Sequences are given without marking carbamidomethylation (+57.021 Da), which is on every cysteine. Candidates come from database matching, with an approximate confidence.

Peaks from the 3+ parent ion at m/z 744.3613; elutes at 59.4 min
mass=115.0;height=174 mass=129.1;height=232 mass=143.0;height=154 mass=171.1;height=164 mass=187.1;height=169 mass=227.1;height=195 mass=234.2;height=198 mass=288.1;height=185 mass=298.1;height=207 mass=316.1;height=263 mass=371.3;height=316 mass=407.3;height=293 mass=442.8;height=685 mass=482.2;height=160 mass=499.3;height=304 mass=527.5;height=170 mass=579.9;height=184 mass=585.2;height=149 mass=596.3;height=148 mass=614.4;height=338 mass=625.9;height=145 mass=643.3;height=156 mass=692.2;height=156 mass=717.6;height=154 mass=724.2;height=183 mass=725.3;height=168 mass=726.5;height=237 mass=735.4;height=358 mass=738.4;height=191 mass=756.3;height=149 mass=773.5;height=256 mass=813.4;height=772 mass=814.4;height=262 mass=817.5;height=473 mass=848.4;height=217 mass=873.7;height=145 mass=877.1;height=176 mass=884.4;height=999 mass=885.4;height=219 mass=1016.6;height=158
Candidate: (carb)-NSAYKQIVDDGLAAQDQHSK 85%
Theoretical neutral mass: 2230.0614 Da | Intensity explained: 68% | Bond coverage: 10 of 19 | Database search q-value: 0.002 | Neutral mass: 2230.062 Da | Order not shown by the fragments: N1-A3, K5-Q6, V8-L12, A14-Q15, S19-K20
Ion assignments: 129.1 (y1-H2O), 227.1 (b2-H2O), 234.2 (y2), 288.1 (a3), 298.1 (b3-H2O), 316.1 (b3), 371.3 (y3), 407.3 (y7^2), 442.8 (y8^2), 482.2 (y4-NH3), 499.3 (y4), 585.2 (y11^2 or y16^3), 596.3 (y5-H2O), 614.4 (y5), 692.2 (y19^3 or y13^2), 735.4 (b6), 738.4 (parent-H2O^3), 813.4 (y7), 814.4 (y7+i), 848.4 (b7), 877.1 (y16^2), 884.4 (y8), 885.4 (y8+i)

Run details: Species listed for the study: Rhizobium sp. Leaf68 and Sphingomonas sp. Leaf257. The sample was digested using trypsin. Data were collected with HCD fragmentation on Orbitrap Fusion. Expect fragment mass errors of up to 0.5 m/z.